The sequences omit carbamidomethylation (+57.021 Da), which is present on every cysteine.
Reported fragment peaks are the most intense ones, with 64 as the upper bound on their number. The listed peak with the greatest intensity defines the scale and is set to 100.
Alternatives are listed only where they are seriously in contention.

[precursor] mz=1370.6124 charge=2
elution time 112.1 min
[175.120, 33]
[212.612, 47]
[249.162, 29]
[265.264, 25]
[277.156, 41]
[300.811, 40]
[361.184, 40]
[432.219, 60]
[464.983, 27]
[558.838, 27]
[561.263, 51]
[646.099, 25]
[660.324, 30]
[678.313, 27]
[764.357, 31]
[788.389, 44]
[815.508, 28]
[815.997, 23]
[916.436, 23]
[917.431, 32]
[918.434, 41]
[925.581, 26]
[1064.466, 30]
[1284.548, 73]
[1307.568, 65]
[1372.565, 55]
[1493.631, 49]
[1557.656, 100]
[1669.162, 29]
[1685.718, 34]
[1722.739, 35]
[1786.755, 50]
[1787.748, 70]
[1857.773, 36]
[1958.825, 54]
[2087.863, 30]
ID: IYFAGTETATQWSGYM[Oxidation]EGAVEAGER
P(correct): 99%
Other contenders: none
Molecular formula: C120H174N30O42S; Error: -0.7 ppm; Cleavages seen: 16 of 24; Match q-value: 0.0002; Source protein: Amine oxidase [flavin-containing] A (Maoa, P21396); Position in protein: 430-454; Taxon: Rattus norvegicus; Measured neutral mass: 2739.210 Da; Stretches of unproven order: I1-Y2, F3-T6, W12-S13, G14-Y15, G18-A19, G23-E24
Peak assignments:
[175.120, 33] y1
[212.612, 47] unknown
[249.162, 29] a2
[265.264, 25] unknown
[277.156, 41] b2
[300.811, 40] unknown
[361.184, 40] y3
[432.219, 60] y4
[464.983, 27] unknown
[558.838, 27] unknown
[561.263, 51] y5
[646.099, 25] unknown
[660.324, 30] y6
[678.313, 27] unknown
[764.357, 31] b7-H2O
[788.389, 44] y8
[815.508, 28] unknown
[815.997, 23] unknown
[916.436, 23] unknown
[917.431, 32] y9
[918.434, 41] unknown
[925.581, 26] unknown
[1064.466, 30] y10
[1284.548, 73] y12
[1307.568, 65] unknown
[1372.565, 55] unknown
[1493.631, 49] unknown
[1557.656, 100] y14
[1669.162, 29] unknown
[1685.718, 34] y15
[1722.739, 35] unknown
[1786.755, 50] y16
[1787.748, 70] y16 M+1
[1857.773, 36] y17
[1958.825, 54] y18
[2087.863, 30] y19

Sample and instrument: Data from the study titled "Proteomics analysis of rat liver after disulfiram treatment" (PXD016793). Species of origin: Rattus norvegicus. Conditions of this sample: strain: Sprague-Dawley; material: liver; treatment: none (standard diet alone); dose: 0 mg/kg body weight; medium: standard diet; time: 12 weeks. The proteins were cleaved with trypsin. Setup: Q Exactive, HCD.